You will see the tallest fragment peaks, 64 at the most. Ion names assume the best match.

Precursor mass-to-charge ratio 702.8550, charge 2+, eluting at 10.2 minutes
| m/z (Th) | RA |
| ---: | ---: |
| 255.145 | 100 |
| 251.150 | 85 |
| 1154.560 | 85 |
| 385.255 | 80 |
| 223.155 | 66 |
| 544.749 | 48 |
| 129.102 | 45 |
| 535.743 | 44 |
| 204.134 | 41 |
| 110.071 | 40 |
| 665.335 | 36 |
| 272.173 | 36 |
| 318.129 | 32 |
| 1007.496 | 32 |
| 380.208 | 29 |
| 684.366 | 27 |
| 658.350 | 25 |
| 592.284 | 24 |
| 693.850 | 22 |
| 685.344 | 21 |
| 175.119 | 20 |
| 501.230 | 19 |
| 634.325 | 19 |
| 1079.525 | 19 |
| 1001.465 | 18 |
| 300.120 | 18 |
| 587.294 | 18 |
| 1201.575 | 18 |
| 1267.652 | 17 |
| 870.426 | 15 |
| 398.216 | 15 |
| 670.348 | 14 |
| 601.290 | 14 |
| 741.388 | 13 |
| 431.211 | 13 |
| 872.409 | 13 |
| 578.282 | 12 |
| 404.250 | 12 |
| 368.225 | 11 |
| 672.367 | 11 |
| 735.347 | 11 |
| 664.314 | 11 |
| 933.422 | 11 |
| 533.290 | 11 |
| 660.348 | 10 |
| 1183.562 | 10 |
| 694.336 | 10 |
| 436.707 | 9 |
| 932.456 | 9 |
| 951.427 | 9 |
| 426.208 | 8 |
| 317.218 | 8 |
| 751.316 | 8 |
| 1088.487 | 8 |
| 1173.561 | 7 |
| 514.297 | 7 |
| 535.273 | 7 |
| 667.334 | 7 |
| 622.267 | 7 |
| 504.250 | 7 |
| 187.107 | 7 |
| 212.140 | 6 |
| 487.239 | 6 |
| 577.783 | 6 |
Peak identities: 204.134 (y2+ +KG) | 317.218 (y3+ +L) | 404.250 (y4+ +S) | 533.290 (y5+ +E) | 670.348 (y6+ +H) | 741.388 (y7+ +A) | 870.426 (y8+ +E) | 1007.496 (y9+ +H) | 504.250 (y9++) | 1154.560 (y10+ +F) | 577.783 (y10++) | 1267.652 (y11+ +L) | 634.325 (y11++) | 251.150 (b2+ +HL) | 398.216 (b3+ +F) | 535.273 (b4+ +H) | 664.314 (b5+ +E) | 735.347 (b6+ +A) | 872.409 (b7+ +H) | 436.707 (b7++) | 1001.465 (b8+ +E) | 501.230 (b8++) | 1088.487 (b9+ +S) | 544.749 (b9++) | 1201.575 (b10+ +L) | 601.290 (b10++) | 665.335 (b11++ +K) | 187.107 (y2-NH3+) | 380.208 (b3-H2O+) | 535.743 (b9-H2O++) | 1183.562 (b10-H2O+) | 592.284 (b10-H2O++) | 223.155 (a2+) | 693.850 (precursor-H2O++) | 694.336 (precursor-NH3++) | 110.071 (imm. H)
Best match: HLFHEAHESLKG, probability 99%
Chemical formula: C63H93N19O18
Calculated monoisotopic mass: 1403.6946 Da
Error: +0.6 ppm
Source protein: Transporter, hydrophobe/amphiphile efflux-1 (HAE1) family (Amuc_2042, B2UP81)
Protein positions: 1060-1071
Species: Akkermansia muciniphila
Neutral mass: 1403.695 Da

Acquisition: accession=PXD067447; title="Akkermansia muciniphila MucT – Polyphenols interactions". Organism(s): Akkermansia muciniphila ATCC BAA-835. Conditions of this sample: strain: MucT (ATCC BAA-835); material: cells; medium: basal medium; treatment: vehicle control; time: 21 h. Digestion was done with trypsin. Spectra were recorded on Orbitrap Exploris 480 using HCD fragmentation.